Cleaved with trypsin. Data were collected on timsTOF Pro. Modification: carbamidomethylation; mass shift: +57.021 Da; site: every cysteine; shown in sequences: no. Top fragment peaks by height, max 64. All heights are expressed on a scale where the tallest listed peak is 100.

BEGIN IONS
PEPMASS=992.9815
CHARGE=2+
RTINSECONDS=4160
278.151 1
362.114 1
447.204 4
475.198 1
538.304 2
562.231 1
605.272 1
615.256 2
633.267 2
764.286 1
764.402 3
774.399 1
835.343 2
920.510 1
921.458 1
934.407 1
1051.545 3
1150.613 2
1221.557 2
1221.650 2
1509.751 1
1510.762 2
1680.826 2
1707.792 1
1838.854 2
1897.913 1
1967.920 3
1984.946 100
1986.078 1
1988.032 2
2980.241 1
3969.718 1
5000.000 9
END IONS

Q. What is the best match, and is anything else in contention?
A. SGCGISAMAVMRPEFIMK
Confidence in the match: very strong, 99%

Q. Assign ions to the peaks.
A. p 1984.946, a5 447.204, y8 1051.545, y6 764.402, b17 1838.854, y9 1150.613, y13 1510.762, y4 538.304, b7-H2O 615.256, b7 633.267, y10 1221.650, b12 1221.557, b9 835.343, b4 362.114, b10 934.407, y17 1897.913, b5 475.198, b16 1707.792, a7 605.272, b6 562.231, y7 920.510, y2 278.151